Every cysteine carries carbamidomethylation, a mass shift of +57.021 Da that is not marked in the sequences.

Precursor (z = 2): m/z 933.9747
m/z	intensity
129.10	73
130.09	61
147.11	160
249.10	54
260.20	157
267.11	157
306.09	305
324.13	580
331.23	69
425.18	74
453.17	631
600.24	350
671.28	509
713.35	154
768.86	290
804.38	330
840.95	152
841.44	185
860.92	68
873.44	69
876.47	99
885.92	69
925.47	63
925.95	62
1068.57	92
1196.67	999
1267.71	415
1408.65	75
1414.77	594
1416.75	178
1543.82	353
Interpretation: no reliable match

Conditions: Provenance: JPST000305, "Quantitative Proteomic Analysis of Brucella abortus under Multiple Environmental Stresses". The specimen is from Brucella abortus. Sample details: strain: 104-M; material: cells. Peptides were generated by digestion with trypsin. Instrument used: Q Exactive.